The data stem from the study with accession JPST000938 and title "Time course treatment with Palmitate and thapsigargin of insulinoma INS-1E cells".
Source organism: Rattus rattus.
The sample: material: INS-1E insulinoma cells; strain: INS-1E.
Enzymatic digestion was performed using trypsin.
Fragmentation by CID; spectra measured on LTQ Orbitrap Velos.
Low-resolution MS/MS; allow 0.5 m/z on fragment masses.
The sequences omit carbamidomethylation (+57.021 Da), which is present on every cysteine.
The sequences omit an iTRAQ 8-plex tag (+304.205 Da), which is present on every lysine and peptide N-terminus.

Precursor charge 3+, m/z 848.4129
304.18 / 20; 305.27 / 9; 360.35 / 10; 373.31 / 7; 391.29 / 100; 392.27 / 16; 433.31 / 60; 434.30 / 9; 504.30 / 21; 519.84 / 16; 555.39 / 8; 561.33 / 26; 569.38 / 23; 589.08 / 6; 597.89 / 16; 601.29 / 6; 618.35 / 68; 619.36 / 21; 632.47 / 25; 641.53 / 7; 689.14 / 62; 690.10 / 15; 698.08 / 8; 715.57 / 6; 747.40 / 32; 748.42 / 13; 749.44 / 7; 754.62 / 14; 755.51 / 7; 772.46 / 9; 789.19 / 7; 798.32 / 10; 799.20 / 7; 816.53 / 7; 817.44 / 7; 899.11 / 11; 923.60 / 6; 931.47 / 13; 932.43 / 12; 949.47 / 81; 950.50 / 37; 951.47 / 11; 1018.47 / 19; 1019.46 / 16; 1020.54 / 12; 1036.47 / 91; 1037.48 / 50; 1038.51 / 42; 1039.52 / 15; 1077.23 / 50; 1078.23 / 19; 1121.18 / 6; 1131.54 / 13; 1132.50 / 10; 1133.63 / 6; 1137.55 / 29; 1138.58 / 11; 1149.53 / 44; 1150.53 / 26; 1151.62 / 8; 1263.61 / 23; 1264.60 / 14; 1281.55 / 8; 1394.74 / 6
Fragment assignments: 391.29: y(3)+; 1036.47: y(9)+; 949.47: y(8)+; 618.35: y(5)+; 689.14: b(10)-H2O++; 433.31: b(1)+; 1037.48: y(9)+ M+1; 1077.23: b(17)++; 1149.53: y(10)+; 950.50: y(8)+ M+1; 747.40: y(6)+; 1137.55: b(7)+; 561.33: b(2)+; 1150.53: y(10)+ M+1; 1263.61: b(9)-H2O+; 569.38: b(7)++; 504.30: y(4)+; 619.36: y(5)+ M+1; 304.18: y(2)+; 1018.47: y(9)-H2O+; 519.84: b(6)++; 392.27: y(3)+ M+1; 597.89: b(8)++; 754.62: b(11)++; 931.47: y(8)-H2O+; 1131.54: y(10)-H2O+; 748.42: y(6)+ M+1; 1138.58: b(7)+ M+1; 899.11: b(14)++; 798.32: b(12)++; 1132.50: y(10)-H2O+ M+1; 434.30: b(1)+ M+1; 1281.55: b(9)+; 698.08: b(10)++; 641.53: b(9)++; 817.44: y(7)-NH3+; 373.31: y(3)-H2O+; 816.53: y(7)-H2O+; 601.29: y(5)-NH3+; 923.60: b(5)+; 1394.74: b(10)+
Proposed peptide: QQQM[Oxidation]SDVGSILSDSENLSER (near certain, 99%)
Mods: oxidation on M4
Error: +1.8 ppm
Explained intensity: 80%
Cleavages seen: 15 of 19
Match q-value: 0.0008
Observed mass: 2542.217 Da